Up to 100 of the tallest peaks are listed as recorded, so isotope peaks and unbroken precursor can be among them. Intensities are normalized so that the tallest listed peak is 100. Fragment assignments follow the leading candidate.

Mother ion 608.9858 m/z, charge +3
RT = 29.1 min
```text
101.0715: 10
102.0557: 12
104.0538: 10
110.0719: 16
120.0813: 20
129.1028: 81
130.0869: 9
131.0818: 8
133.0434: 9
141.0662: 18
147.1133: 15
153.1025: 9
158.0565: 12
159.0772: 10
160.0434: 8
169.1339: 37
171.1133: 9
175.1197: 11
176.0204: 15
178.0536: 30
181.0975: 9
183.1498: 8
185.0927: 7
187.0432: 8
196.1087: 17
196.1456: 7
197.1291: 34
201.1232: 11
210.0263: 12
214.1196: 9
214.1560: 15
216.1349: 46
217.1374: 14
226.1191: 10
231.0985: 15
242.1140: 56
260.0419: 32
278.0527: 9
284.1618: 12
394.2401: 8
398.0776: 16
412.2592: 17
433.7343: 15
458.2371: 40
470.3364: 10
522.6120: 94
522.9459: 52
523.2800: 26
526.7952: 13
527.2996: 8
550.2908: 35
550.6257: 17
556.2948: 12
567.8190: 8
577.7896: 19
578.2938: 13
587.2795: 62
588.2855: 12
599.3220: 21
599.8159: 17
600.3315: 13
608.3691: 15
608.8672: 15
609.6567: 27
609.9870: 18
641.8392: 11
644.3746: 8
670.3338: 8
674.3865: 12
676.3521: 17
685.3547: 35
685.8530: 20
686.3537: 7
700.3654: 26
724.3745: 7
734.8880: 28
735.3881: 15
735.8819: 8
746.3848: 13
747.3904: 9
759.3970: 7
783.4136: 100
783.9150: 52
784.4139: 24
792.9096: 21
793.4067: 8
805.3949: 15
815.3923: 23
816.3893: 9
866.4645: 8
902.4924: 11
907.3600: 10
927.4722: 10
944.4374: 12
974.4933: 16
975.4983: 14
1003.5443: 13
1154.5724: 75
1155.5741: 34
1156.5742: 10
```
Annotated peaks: y2 +PD (231.0985), y4 +AR (458.2371), y5 +E (587.2795), y6 +I (700.3654), y7 +D (815.3923), y8 +E (944.4374), y10 +PL (1154.5724), y10^2 (577.7896), y11^2 +K (641.8392), y12^2 +S (685.3547), y13^2 +V (734.8880), y14^2 +P (783.4136), y14^3 (522.6120), y15^3 +T (556.2948), b2 +GT (159.0772), y12-H2O^2 (676.3521), b2-H2O (141.0662), b3-H2O (242.1140), a2 (131.0818), internal PVS (284.1618), internal PVSK (412.2592), imm E (102.0557), y14^3 iso1 (522.9459), y14^3 iso2 (523.2800), y10^2 iso1 (578.2938), y5 iso1 (588.2855), y12^2 iso1 (685.8530), y12^2 iso2 (686.3537), y13^2 iso1 (735.3881), y14^2 iso1 (783.9150), y14^2 iso2 (784.4139), y7 iso1 (816.3893), y10 iso1 (1155.5741), y10 iso2 (1156.5742)
Ranking:
* GTTPVSKPLEDIEARPD - secure, 99%
Mods: none
Chemical formula: C78H129N21O29
Theoretical neutral mass: 1823.9265 Da
Precursor mass error: +5.0 ppm
Protein: Supervillin (SVIL, O95425)
Residues: 1242-1258
Taxon: Homo sapiens
Order not fixed by the main ion series: G1-T2, P8-L9, A14-R15, P16-D17

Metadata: Species sampled: Homo sapiens. Recorded for this sample: strain: HUVEC; material: endothelial cell lysate immunoprecipitate; treatment: VEGF; time: 60 min; method: nanoLC-MS/MS Q Exactive, label-free DDA. Frag. method: HCD.